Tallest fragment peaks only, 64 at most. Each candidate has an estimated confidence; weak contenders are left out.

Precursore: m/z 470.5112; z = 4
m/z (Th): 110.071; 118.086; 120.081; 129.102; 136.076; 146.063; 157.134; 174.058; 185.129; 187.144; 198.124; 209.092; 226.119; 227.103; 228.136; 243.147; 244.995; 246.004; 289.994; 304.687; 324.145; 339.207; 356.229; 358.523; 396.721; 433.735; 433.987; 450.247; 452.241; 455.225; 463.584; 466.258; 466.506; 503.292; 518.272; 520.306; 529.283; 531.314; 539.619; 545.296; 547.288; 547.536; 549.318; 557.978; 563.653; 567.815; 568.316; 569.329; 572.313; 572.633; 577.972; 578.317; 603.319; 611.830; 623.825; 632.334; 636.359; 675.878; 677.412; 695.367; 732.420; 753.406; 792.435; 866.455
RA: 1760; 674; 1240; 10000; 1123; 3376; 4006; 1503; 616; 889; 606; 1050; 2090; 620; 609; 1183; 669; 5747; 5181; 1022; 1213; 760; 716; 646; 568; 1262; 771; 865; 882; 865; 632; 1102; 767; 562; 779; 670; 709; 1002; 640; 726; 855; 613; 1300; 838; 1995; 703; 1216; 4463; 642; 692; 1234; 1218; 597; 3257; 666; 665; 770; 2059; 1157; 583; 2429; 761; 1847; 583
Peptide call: [Acetyl]-MNKLKSSQKDKVRQF
Probability correct: 0.99
Chemical formula: C81H139N25O24S
Cleavages seen: 10 of 14
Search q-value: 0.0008
Observed mass: 1878.016 Da
Residues whose order the peaks leave open: S7-K9, R13-F15
Fragment matches: 120.08 [imm F]; 146.06 [a1]; 174.06 [b1]; 339.21 [y5^2]; 356.23 [NKL internal]; 396.72 [y6^2]; 450.25 [y3]; 466.26 [p-NH3^4]; 466.51 [p-NH3^4 iso1]; 529.28 [b4]; 531.31 [y13^3]; 549.32 [y4]; 568.32 [y9^2]; 569.33 [y14^3]; 603.32 [y10-NH3^2]; 611.83 [y10^2]; 675.88 [y11^2]; 677.41 [y5]; 732.42 [y12^2]; 792.44 [y6]

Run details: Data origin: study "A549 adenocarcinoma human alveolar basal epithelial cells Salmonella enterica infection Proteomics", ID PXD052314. Organisms in this study: Escherichia coli and Homo sapiens. Conditions of this sample: strain: A549; material: cells. Was there a digestion step? No, the peptides were measured without protease treatment. Note that the data were acquired on Orbitrap Exploris 480 with HCD fragmentation.